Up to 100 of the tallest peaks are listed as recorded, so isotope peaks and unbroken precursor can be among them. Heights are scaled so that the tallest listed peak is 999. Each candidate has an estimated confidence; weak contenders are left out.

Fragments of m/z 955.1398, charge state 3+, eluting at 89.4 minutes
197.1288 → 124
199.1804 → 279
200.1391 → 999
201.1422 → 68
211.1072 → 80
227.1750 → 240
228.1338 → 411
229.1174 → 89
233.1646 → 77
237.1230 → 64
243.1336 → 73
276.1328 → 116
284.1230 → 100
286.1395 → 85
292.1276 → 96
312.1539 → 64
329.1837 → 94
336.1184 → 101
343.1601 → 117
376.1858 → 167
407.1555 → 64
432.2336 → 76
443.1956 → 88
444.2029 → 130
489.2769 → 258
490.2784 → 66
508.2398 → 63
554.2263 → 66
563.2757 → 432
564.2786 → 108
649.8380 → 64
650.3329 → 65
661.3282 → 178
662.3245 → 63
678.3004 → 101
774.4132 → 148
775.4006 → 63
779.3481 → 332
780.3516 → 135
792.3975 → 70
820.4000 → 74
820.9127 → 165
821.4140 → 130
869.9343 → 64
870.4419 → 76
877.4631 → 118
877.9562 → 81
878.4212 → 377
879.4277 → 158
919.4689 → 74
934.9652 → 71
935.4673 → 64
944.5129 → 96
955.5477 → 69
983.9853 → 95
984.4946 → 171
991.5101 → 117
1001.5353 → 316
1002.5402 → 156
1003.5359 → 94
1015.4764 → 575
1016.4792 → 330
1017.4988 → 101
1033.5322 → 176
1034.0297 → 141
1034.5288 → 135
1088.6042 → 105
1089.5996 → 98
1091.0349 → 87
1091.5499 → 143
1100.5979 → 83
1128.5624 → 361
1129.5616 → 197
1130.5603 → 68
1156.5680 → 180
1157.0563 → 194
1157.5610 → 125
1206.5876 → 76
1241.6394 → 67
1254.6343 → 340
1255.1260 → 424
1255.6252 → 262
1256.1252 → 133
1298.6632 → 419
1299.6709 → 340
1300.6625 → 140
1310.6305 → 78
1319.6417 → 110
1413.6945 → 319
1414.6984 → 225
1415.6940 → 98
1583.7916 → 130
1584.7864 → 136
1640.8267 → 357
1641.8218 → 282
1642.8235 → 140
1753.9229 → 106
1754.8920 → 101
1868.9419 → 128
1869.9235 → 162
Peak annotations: 432.2336 y(3) | 563.2757 y(4) | 678.3004 y(5) | 779.3481 y(6) | 878.4212 y(7) | 1015.4764 y(8) | 508.2398 y(8)^2+ | 1128.5624 y(9) | 1241.6394 y(10) | 1298.6632 y(11) | 649.8380 y(11)^2+ | 1413.6945 y(12) | 1583.7916 y(14) | 792.3975 y(14)^2+ | 1640.8267 y(15) | 820.9127 y(15)^2+ | 1753.9229 y(16) | 877.4631 y(16)^2+ | 1868.9419 y(17) | 934.9652 y(17)^2+ | 991.5101 y(18)^2+ | 879.4277 y(24)^3+ | 228.1338 b(2) | 329.1837 b(3) | 444.2029 b(4) | 1091.5499 y(20)-18^2+ | 211.1072 b(2)-17 | 312.1539 b(3)-17 | 1206.5876 b(11)-17 | 1319.6417 b(13)-18 | 984.4946 b(19)-18^2+ | 200.1391 a(2) | 199.1804 int(LL-28) | 227.1750 int(LL) | 229.1174 int(ID) | 276.1328 int(GAF) | 286.1395 int(DLG) | 292.1276 int(YGA) | 336.1184 int(DYG) | 343.1601 int(DLGG) | 376.1858 int(FID) | 407.1555 int(DYGA) | 201.1422 a(2) 13C | 564.2786 y(4) 13C | 780.3516 y(6) 13C | 821.4140 y(15)^2+ 13C | 935.4673 y(17)^2+ 13C | 1016.4792 y(8) 13C | 1129.5616 y(9) 13C | 1130.5603 y(9) 13C2 | 1299.6709 y(11) 13C | 1414.6984 y(12) 13C | 1415.6940 y(12) 13C2 | 1584.7864 y(14) 13C | 1641.8218 y(15) 13C | 1642.8235 y(15) 13C2
Sequences that fit:
* NITDYGAFIDLGGIDGLLHVTDMAWR, 0.99
PTMs: none
Chemical formula: C129H195N33O39S
Precursor error: -1.2 ppm
Share of listed intensity explained: 65%

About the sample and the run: The biological source of the sample is Hyphomicrobium sp. MC8b. Conditions of this sample: strain: MC8b; material: cells; medium: mineral minimal medium; time: exponential phase; genome: PRJEB40967. Digestion of the proteins employed trypsin. The data come from Q Exactive HF.